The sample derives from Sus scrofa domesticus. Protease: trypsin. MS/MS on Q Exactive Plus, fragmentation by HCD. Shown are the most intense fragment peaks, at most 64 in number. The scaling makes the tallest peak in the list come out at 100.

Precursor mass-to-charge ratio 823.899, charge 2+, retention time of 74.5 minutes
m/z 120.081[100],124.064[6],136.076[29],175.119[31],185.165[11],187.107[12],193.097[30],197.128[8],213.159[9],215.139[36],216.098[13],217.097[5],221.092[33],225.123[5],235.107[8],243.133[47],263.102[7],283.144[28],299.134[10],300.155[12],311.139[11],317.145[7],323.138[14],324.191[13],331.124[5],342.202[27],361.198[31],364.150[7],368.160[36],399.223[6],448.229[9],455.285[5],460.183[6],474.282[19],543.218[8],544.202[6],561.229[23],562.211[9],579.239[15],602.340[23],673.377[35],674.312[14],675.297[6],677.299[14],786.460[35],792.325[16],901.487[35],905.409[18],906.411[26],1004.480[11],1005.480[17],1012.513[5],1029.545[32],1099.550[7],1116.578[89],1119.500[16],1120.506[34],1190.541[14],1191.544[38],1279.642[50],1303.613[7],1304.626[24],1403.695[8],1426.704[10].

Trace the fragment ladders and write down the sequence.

A neutral mass of 1645.783 Da follows from the precursor at m/z 823.899 with charge 2+.

y-ion series, C-terminus onward, starting at 19.018 (water plus a proton):
y1 175.119: +156.101 = R
y2 361.198: +186.079 = W
y3 474.282: +113.084 = L/I
y4 602.340: +128.058 = Q
y5 673.377: +71.037 = A
y6 786.460: +113.083 = L/I
y7 901.487: +115.027 = D
y8 1029.545: +128.058 = Q
y9 1116.578: +87.033 = S
y10 1279.642: +163.064 = Y
y11 1426.704: +147.062 = F
Last y ion to whole peptide (MH+): 220.09 = perhaps G + Y (order unknown)

b-ion series, N-terminus onward, starting at 1.007 (a proton):
b2 221.092: +220.085 = perhaps G + Y (order unknown)
b3 368.160: +147.068 = F

The steps fix {220.085}FYSQDLAQLWR, where a mass stands for residues that they leave open. Leu and Ile weigh the same, so both are written L.

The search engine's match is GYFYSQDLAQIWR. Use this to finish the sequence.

220.085 = GY (calculated 220.085)
Its calculated mass is 1645.789 Da, and the precursor gives 1645.783.

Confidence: 0.99
Peak labels:
  120.081 F immonium
  136.076 Y immonium
  175.119 y1
  193.097 a2
  216.098 internal SQ
  221.092 b2
  283.144 internal YF-CO
  300.155 internal DLA
  311.139 internal YF
  331.124 internal SQD
  361.198 y2
  368.160 b3
  474.282 y3
  561.229 internal YFYS
  602.340 y4
  673.377 y5
  786.460 y6
  901.487 y7
  1012.513 y8-NH3
  1029.545 y8
  1099.550 y9-NH3
  1116.578 y9
  1279.642 y10
  1426.704 y11